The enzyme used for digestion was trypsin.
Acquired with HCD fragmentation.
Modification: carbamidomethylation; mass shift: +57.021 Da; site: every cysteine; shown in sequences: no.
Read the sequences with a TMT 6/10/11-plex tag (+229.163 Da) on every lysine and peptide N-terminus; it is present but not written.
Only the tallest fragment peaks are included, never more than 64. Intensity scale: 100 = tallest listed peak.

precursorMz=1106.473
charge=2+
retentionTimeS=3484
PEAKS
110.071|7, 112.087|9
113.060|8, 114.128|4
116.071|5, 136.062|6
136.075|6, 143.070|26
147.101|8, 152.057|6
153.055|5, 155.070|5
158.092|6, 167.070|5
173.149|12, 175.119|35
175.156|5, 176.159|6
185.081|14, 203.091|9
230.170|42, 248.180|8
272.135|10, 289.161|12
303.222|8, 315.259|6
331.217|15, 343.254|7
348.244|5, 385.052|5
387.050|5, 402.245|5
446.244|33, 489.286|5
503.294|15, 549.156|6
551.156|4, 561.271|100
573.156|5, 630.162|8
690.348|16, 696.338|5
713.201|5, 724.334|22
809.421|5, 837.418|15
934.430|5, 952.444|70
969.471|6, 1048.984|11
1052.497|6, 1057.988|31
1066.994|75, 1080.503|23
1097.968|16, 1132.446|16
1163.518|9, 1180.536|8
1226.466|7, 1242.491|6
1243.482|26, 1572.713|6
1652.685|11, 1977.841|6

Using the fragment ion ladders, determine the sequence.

The 2+ precursor at m/z 1106.473 corresponds to a neutral mass of 2210.931 Da.

In the y series, reading runs from the C-terminus and begins at water plus a proton (19.018):
y1 175.119: +156.101 = R
y2 289.161: +114.042 = N
y3 402.245: +113.084 = L/I
y4 503.294: +101.049 = T
y? 1132.446: +629.152 = residues left unassigned
MH+ minus the last y ion: 1079.49 = residues left unassigned

b ladder (N-terminus first), start = proton (1.007):
b1 331.217: +330.210 = T with the terminal +229.16
b2 446.244: +115.027 = D
b3 561.271: +115.027 = D
b4 724.334: +163.063 = Y
b5 837.418: +113.084 = L/I
b6 952.444: +115.026 = D
b7 1080.503: +128.059 = Q

These singly charged ions give only part of the sequence: TDDYLDQ[629.152]TLNR. L stands for leucine or isoleucine, which have the same mass.

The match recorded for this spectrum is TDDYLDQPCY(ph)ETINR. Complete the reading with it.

629.152 = PC(cam)Y(ph)E (calculated 629.156)
Total: 2210.939 Da calculated, 2210.931 Da from the precursor.

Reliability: 99%
Marked peaks: 112.087 (R-NH3 immonium), 136.075 (Y immonium), 158.092 (y1-NH3), 175.119 (y1), 230.170 (intact tag), 272.135 (y2-NH3), 289.161 (y2), 303.222 (a1), 331.217 (b1), 402.245 (y3), 446.244 (b2), 503.294 (y4), 561.271 (b3), 630.162 (internal PCY(ph)E), 696.338 (a4), 724.334 (b4), 809.421 (a5), 837.418 (b5), 934.430 (b6-H2O), 952.444 (b6), 1080.503 (b7), 1097.968 (precursor-NH3++), 1132.446 (y8), 1242.491 (y9-H2O), 1243.482 (y9-NH3)